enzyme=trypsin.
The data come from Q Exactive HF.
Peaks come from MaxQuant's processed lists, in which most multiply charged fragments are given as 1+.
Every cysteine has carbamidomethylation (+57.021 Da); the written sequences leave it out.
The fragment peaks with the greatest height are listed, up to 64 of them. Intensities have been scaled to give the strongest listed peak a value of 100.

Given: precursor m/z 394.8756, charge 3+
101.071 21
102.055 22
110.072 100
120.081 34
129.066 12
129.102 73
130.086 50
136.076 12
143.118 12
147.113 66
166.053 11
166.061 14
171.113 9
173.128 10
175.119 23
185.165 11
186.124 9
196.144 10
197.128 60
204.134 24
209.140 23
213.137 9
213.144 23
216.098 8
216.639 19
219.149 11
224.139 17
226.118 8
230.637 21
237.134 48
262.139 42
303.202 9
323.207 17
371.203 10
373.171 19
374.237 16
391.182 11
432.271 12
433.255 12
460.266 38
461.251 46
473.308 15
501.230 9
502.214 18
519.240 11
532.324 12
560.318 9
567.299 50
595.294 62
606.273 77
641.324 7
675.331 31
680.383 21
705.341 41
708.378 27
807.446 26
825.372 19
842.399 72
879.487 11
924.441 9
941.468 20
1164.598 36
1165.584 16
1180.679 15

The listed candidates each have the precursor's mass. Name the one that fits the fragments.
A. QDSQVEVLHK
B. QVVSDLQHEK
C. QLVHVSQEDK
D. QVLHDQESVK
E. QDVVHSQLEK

C, that is, QLVHVSQEDK. Matched ions (b and y): 1 for A, 1 for B, 8 for C, 3 for D and 2 for E.

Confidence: 99%
Annotated peaks:
101.071,a1
102.055,imm(E)
110.072,imm(H)
129.102,y1-H2O
130.086,y1-NH3
147.113,y1
209.140,int(VH-CO)
216.098,int(SQ)
224.139,b2-H2O
230.637,b4-H2O^2
237.134,int(VH)
262.139,y2
323.207,b3-H2O
373.171,y3-H2O
391.182,y3
460.266,b4-H2O
501.230,y4-H2O
502.214,y4-NH3
519.240,y4
560.318,b5-NH3
606.273,y5
705.341,y6
825.372,y7-NH3
842.399,y7
924.441,y8-NH3
941.468,y8